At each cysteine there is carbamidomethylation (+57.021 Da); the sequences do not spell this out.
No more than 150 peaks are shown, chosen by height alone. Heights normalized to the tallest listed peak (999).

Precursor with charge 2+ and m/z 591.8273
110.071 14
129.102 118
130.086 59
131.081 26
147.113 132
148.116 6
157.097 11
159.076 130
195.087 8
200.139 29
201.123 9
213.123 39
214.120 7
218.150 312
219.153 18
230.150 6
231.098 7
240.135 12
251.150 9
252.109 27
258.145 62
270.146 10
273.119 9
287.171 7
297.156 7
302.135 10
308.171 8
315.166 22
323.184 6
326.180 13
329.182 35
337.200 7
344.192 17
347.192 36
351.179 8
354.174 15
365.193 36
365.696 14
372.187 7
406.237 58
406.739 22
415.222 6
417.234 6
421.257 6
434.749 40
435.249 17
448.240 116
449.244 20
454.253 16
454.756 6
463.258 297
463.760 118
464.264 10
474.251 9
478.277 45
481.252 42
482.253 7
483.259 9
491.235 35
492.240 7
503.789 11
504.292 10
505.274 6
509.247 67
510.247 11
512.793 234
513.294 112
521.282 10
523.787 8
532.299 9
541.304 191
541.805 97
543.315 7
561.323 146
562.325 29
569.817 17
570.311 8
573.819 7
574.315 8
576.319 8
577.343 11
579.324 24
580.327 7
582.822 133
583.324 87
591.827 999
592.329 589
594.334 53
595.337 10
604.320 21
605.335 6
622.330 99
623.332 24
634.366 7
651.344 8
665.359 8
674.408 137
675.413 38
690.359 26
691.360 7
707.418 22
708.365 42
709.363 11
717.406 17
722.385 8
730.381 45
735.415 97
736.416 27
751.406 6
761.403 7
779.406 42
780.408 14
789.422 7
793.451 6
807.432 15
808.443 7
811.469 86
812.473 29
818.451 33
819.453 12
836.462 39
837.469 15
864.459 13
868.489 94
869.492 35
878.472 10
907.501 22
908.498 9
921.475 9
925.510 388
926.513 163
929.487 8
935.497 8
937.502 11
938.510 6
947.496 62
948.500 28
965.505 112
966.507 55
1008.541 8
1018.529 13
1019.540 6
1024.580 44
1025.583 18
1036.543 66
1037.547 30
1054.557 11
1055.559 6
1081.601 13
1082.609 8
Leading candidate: TGVGGHLLTEAK (0.99)
Theoretical neutral mass: 1181.6404 Da | Explained intensity: 92% | Neutral mass: 1181.640 Da | Stretches of unproven order: none
Identified fragments:
immonium H 110.071
y1-H2O+ 129.102
y1-NH3+ 130.086
a2+ 131.081
y1+ 147.113
y1+ iso1 148.116
internal GV 157.097
b2+ 159.076
internal GH 195.087
y2-H2O+ 200.139
y2-NH3+ 201.123
internal GVG 214.120
y2+ 218.150
y2+ iso1 219.153
a3+ 230.150
internal TE 231.098
b3-H2O+ 240.135
internal HL 251.150
internal GGH 252.109
b3+ 258.145
a4+ 287.171
b4-H2O+ 297.156
internal TEA 302.135
internal GHL 308.171
b4+ 315.166
y3-H2O+ 329.182
a5+ 344.192
y3+ 347.192
internal VGGH 351.179
b5-H2O+ 354.174
internal GGHL 365.193
b5+ 372.187
y7++ 406.237
y7++ iso1 406.739
internal LTEA 415.222
internal GHLL 421.257
y8++ 434.749
y8++ iso1 435.249
y4+ 448.240
y4+ iso1 449.244
y9-H2O++ 454.253
y9-H2O++ iso1 454.756
y9++ 463.258
y9++ iso1 463.760
y9++ iso2 464.264
b10-H2O++ 474.251
a6+ 481.252
a6+ iso1 482.253
b10++ 483.259
b6-H2O+ 491.235
b6-H2O+ iso1 492.240
y10-H2O++ 503.789
y10-H2O++ iso1 504.292
b6+ 509.247
b6+ iso1 510.247
y10++ 512.793
y10++ iso1 513.294
y11-H2O++ 532.299
y11++ 541.304
y11++ iso1 541.805
y5-H2O+ 543.315
y5+ 561.323
y5+ iso1 562.325
parent-H2O++ 582.822
parent-H2O++ iso1 583.324
parent++ 591.827
parent++ iso1 592.329
a7+ 594.334
a7+ iso1 595.337
b7-H2O+ 604.320
b7+ 622.330
b7+ iso1 623.332
y6+ 674.408
y6+ iso1 675.413
a8+ 707.418
b8-H2O+ 717.406
b8+ 735.415
b8+ iso1 736.416
y7-H2O+ 793.451
y7+ 811.469
y7+ iso1 812.473
b9-H2O+ 818.451
b9-H2O+ iso1 819.453
b9+ 836.462
b9+ iso1 837.469
y8+ 868.489
y8+ iso1 869.492
y9-H2O+ 907.501
y9-H2O+ iso1 908.498
y9+ 925.510
y9+ iso1 926.513
b10-H2O+ 947.496
b10-H2O+ iso1 948.500
b10+ 965.505
b10+ iso1 966.507
a11+ 1008.541
b11-H2O+ 1018.529
b11-H2O+ iso1 1019.540
y10+ 1024.580
y10+ iso1 1025.583
b11+ 1036.543
b11+ iso1 1037.547
y11+ 1081.601
y11+ iso1 1082.609

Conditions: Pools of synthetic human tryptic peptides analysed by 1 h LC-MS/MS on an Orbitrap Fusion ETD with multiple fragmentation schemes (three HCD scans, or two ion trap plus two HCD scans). Experimental condition: run type: standard. The fragments were produced by HCD. Material: synthetic peptides.